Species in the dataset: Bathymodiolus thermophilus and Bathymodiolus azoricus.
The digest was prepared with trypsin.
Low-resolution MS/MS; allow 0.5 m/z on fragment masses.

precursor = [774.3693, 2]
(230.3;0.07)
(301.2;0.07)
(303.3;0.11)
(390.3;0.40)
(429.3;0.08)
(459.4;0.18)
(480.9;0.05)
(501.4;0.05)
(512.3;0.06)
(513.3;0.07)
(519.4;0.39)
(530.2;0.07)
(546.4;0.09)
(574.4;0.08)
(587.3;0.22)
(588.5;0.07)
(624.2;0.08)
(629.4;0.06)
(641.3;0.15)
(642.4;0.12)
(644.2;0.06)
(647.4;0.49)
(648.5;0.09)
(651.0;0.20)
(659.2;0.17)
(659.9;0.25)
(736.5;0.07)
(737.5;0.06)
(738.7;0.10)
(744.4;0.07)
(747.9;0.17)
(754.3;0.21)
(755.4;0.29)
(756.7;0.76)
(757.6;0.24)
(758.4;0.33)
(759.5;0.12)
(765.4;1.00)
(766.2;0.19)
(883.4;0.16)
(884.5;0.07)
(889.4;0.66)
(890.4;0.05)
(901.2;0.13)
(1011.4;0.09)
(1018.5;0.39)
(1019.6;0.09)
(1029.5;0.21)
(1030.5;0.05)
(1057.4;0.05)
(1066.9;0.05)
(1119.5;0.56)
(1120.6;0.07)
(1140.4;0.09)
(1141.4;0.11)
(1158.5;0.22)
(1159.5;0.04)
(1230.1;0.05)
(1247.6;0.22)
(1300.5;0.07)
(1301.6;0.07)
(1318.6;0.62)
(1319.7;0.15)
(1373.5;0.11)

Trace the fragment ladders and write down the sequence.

Neutral mass 1546.724 Da (precursor m/z 774.3693, 2+).

Starting from water plus a proton (19.018), the y series reads from the C-terminus:
y2 303.3: +284.3 = a gap that fits F + H, or H + M(+15.99), or K/Q + R (order open)
y3 390.3: +87.0 = S
y4 519.4: +129.1 = E
y5 647.4: +128.0 = K/Q
y7 889.4: +242.0 = a gap that fits E + L/I, or K/Q + N (order open)
y8 1018.5: +129.1 = E
y9 1119.5: +101.0 = T
y10 1247.6: +128.1 = K/Q
y11 1318.6: +71.0 = A
Step from the last y ion to MH+: 229.1 = a gap that fits D + N, or K/Q + T (order open)

Here is the b series, read from the N-terminus and starting from a proton (1.007):
b2 230.3: +229.3 = a gap that fits D + N, or K/Q + T (order open)
b3 301.2: +70.9 = A
b4 429.3: +128.1 = K/Q
b5 530.2: +100.9 = T
b6 659.2: +129.0 = E
b8 901.2: +242.0 = a gap that fits E + L/I, or K/Q + N (order open)
b9 1029.5: +128.3 = K/Q
b10 1158.5: +129.0 = E
b12 1373.5: +215.0 = a gap that fits K/Q + S, or N + T (order open)
Delta mass, final b ion to full peptide (MH+ minus water): 156.2 = R

Given the precursor mass, the b ion at 1373.5 and the y ion at 303.3 break bonds that are 128.1 apart: K/Q

So far the sequence reads <gap 229.3>A(K/Q)TE<gap 242.0>(K/Q)ES(K/Q)R, with masses in place of the unread parts.

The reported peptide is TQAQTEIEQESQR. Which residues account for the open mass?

229.3: TQ, 229.106 by calculation
242.0: IE, 242.127 by calculation
The whole peptide comes to 1546.722 Da, against 1546.724 measured.

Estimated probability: 99%
Matched peaks: {"y2": 303.3, "y3": 390.3, "y4": 519.4, "y5": 647.4, "y7": 889.4, "y8": 1018.5, "y9": 1119.5, "y10": 1247.6, "y10++": 624.2, "y11": 1318.6, "y11++": 659.9, "b2": 230.3, "b3": 301.2, "b4": 429.3, "b5": 530.2, "b6": 659.2, "b8": 901.2, "b9": 1029.5, "b10": 1158.5, "b12": 1373.5, "y5-H2O": 629.4, "y11-H2O": 1300.5, "y11-H2O++": 651.0, "b5-H2O": 512.3, "b5-NH3": 513.3, "b6-H2O": 641.3, "b7-H2O": 754.3, "b7-NH3": 755.4, "b8-H2O": 883.4, "b9-H2O": 1011.4, "b10-H2O": 1140.4, "b10-NH3": 1141.4, "a7": 744.4, "p-H2O++": 765.4, "p-NH3++": 766.2, "y5 isotope": 648.5, "y7 isotope": 890.4, "y8 isotope": 1019.6, "b9 isotope": 1030.5, "y9 isotope": 1120.6, "b10 isotope": 1159.5, "y11 isotope": 1319.7}